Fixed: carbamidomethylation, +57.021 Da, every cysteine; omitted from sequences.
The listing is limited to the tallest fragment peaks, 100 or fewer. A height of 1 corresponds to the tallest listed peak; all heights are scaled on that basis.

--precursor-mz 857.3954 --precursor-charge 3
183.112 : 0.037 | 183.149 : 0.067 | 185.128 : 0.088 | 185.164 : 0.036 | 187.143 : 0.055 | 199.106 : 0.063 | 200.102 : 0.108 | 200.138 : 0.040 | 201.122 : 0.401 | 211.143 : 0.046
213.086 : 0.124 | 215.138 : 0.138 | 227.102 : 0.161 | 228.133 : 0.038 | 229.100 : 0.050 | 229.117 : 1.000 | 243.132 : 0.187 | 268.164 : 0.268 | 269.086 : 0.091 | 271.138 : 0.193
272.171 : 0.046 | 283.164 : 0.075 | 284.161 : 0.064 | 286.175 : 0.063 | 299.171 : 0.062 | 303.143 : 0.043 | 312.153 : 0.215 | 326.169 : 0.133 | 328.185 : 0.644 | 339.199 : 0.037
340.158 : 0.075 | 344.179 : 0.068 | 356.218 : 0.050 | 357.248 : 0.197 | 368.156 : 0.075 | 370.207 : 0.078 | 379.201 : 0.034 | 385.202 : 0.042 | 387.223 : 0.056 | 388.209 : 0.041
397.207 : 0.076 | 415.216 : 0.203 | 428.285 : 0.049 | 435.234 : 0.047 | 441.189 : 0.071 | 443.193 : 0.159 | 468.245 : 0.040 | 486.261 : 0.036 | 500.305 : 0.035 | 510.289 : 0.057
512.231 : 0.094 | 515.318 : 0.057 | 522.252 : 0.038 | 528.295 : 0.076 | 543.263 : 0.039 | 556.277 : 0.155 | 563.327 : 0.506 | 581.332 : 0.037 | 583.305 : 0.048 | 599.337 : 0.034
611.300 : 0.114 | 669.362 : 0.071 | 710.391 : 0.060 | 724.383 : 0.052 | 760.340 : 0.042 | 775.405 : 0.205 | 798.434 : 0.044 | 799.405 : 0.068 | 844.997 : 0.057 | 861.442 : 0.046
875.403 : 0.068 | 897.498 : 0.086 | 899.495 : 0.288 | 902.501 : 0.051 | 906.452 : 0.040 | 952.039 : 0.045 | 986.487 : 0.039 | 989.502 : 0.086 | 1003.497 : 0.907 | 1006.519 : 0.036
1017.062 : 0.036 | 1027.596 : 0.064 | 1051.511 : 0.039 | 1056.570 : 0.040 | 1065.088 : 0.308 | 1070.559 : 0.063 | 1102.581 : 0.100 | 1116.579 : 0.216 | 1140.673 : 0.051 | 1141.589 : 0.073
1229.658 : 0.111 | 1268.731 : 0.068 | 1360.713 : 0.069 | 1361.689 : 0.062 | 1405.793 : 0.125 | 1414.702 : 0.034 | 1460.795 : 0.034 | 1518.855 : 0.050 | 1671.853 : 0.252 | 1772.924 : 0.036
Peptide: GNNVTDFSGTYSWATAVSHTELGR, probability 60%
Precursor neutral mass: 2569.164 Da
Ion assignments:
799.405	y7
1070.559	y10
1141.589	y11
1414.702	y13
269.086	b3-NH3
368.156	b4-NH3

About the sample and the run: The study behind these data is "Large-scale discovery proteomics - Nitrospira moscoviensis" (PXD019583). The sample comes from Nitrospira moscoviensis. Recorded for this sample: run type: fraction series; strain: M-1; genome: NZ_CP011801.1; material: cells; medium: NOB mineral salts medium with nitrite; setting: membrane bioreactor, steady state; extract: soluble protein fraction, high pH reversed-phase fractionated; fraction: high pH fraction 6. Enzyme: trypsin. Instrument used: Q Exactive.